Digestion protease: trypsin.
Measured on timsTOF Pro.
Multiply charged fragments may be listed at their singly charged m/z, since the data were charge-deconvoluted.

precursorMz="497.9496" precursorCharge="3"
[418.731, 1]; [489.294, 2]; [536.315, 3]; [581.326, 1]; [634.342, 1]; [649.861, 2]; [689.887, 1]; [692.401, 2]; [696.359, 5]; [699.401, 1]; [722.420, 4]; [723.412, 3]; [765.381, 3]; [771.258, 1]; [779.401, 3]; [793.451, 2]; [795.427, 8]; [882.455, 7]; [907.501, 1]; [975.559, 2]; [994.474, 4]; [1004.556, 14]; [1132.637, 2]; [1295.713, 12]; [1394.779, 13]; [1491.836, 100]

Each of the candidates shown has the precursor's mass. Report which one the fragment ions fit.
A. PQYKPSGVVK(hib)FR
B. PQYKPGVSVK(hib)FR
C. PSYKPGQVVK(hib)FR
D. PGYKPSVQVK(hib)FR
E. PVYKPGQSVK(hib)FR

PVYKPGQSVK(hib)FR, listed as E.

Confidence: very likely
Fragment assignments:
536.315,y3
722.420,y5
907.501,y7
1004.556,y8
1295.713,y10
1394.779,y11
1491.836,precursor